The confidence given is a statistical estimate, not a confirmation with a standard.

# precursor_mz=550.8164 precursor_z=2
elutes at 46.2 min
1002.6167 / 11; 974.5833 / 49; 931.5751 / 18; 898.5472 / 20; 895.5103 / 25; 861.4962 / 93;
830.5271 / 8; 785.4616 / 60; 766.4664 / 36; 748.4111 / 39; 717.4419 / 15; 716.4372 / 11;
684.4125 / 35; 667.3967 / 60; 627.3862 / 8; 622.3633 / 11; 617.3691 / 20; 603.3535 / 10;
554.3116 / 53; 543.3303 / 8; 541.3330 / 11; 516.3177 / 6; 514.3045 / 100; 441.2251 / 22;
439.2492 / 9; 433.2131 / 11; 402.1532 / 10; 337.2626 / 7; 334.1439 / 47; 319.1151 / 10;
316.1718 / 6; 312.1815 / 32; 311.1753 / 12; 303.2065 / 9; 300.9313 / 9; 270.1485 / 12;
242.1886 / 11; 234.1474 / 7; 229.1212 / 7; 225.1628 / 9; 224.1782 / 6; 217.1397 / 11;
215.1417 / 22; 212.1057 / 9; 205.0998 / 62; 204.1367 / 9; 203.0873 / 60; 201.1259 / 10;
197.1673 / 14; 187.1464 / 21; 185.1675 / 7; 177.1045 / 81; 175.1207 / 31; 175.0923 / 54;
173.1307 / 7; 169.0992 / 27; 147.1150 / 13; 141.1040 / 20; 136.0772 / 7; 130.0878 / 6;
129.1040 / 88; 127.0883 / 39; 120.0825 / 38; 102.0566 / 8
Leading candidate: AMITGIPNVGK
Assignment confidence: confident, 99%
PTMs: none
Molecular formula: C48H85N13O14S
Precursor mass error: +11.1 ppm
Bond coverage: 8 of 10
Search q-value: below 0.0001
Fragment assignments:
129.10	y1-18
130.09	y1-17
147.12	y1
175.09	a2
203.09	b2
204.14	y2
303.21	y3
311.18	internal-PNV
316.17	b3
514.30	y5
627.39	y6
684.41	y7
785.46	y8
898.55	y9

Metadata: Sample details: material: bacterial cells; medium: meat simulation medium; time: exponential growth phase. Digestion of the proteins employed trypsin. The instrument in this experiment was Q Exactive HF-X; ions were fragmented by HCD.